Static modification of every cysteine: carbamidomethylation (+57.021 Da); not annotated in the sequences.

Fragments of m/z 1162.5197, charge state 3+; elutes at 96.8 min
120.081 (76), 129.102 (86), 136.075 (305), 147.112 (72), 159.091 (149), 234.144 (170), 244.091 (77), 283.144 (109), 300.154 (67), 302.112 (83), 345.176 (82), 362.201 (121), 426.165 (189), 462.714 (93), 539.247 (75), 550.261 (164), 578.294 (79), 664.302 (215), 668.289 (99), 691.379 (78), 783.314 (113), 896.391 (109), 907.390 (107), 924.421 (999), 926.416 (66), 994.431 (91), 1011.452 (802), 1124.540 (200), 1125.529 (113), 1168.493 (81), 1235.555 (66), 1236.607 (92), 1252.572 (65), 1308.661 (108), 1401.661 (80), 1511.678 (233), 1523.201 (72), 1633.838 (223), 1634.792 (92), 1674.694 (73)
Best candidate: YFDLEDLGNTTGAWDLYGSDQLSPYNGMQSK
Estimated probability: 99%
Modifications: none; Formula: C154H221N37O54S; Calculated monoisotopic mass: 3484.5405 Da; Error: -0.9 ppm; Intensity explained: 79%; Protein: Photosystem I reaction center subunit VI, chloroplastic (AXG93_1838s1400, A0A176WF41); Protein positions: 55-85; Protein's organism: Marchantia polymorpha; Neutral mass: 3484.537 Da
Annotation: 120.081 immonium F; 129.102 y(1)-H2O; 136.075 immonium Y; 147.112 y(1); 159.091 immonium W; 234.144 y(2); 244.091 int(DQ); 283.144 a(2); 302.112 int(WD); 345.176 y(3)-NH3; 362.201 y(3); 426.165 b(3); 462.714 y(8)^2; 539.247 b(4); 550.261 y(5); 664.302 y(6); 668.289 b(5); 783.314 b(6); 896.391 b(7); 907.390 y(8)-NH3; 924.421 y(8); 994.431 y(9)-NH3; 1011.452 y(9); 1124.540 y(10); 1235.555 y(11)-NH3; 1511.678 y(14)

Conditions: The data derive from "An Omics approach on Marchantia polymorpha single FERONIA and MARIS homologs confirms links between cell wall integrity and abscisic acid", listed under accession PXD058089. The biological material was derived from Marchantia polymorpha. Conditions of this sample: run type: fraction series; material: thallus with rhizoids; pooled conditions: Tak-1, Tak-2, Mpfer-1, Mpmri-1; extract: strong cation exchange fractionation; fraction: SCX fraction 8. Proteolysis: trypsin. Run on Q Exactive Plus, fragmented with HCD.